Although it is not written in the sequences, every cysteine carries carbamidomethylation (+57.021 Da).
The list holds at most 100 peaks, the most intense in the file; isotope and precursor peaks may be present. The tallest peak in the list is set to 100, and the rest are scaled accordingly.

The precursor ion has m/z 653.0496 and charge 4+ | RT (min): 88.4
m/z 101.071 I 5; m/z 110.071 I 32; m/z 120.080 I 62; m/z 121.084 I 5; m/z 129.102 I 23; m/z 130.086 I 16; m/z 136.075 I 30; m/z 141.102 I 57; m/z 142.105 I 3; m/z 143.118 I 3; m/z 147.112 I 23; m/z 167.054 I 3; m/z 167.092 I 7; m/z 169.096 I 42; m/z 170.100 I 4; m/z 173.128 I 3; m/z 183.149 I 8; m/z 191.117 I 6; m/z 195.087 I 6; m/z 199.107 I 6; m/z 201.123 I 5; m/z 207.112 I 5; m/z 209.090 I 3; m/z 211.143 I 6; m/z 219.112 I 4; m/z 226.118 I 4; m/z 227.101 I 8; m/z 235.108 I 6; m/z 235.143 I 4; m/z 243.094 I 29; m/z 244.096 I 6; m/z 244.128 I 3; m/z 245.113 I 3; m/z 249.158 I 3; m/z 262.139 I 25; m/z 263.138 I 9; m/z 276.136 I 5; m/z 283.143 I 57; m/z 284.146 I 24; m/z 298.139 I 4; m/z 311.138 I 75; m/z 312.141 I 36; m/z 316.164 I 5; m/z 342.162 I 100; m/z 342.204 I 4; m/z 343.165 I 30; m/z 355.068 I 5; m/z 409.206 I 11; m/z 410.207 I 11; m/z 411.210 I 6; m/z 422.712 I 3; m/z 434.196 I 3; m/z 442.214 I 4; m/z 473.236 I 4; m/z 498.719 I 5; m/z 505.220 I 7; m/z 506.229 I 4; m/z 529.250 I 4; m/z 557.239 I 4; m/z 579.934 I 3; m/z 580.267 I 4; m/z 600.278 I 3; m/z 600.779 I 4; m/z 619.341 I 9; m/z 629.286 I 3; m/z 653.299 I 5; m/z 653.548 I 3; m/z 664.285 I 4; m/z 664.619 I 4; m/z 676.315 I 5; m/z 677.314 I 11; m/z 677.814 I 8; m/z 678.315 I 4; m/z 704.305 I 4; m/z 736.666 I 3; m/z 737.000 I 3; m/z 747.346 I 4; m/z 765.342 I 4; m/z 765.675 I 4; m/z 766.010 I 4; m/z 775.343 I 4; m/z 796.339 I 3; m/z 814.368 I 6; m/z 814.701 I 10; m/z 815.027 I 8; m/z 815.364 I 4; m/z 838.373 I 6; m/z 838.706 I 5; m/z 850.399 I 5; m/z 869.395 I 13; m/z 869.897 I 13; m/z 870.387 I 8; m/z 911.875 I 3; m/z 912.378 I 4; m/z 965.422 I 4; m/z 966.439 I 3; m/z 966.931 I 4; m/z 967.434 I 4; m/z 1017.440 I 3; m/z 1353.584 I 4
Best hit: PAFSFQGHPEASPGPHDCAPLFDK (98%)
Intensity explained: 41%
Measured neutral mass: 2608.169 Da
Residues whose order the peaks leave open: P1-A2, S4-Q6, G7-H8, P9-P13, P15-A19, P20-L21
Peak identities: {"147.112": "y1 +K", "262.139": "y2 +D", "409.206": "y3 +F", "619.341": "y5 +PL", "600.278": "y10^2+", "869.395": "y16^2+", "579.934": "y16^3+", "966.439": "y18^2+ +GH", "765.342": "y21^3+ +SFQ", "814.368": "y22^3+ +F", "169.096": "b2 +PA", "316.164": "b3 +F", "677.314": "b13^2+", "664.285": "b19^3+", "129.102": "y1-18", "130.086": "y1-17", "244.128": "y2-18", "245.113": "y2-17", "747.346": "y14-18^2+", "141.102": "a2", "298.139": "int(PEA)", "473.236": "int(PLFD)", "101.071": "imm(Q)", "110.071": "imm(H)", "120.080": "imm(F)", "121.084": "imm(F) isotope", "142.105": "a2 isotope", "170.100": "b2 isotope", "580.267": "y16^3+ isotope", "600.779": "y10^2+ isotope", "664.619": "b19^3+ isotope", "677.814": "b13^2+ isotope", "678.315": "b13^2+ 2nd isotope", "765.675": "y21^3+ isotope", "766.010": "y21^3+ 2nd isotope", "814.701": "y22^3+ isotope", "869.897": "y16^2+ isotope"}

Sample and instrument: Protein cleavage by trypsin. Spectra were acquired by HCD fragmentation; the instrument was Q Exactive.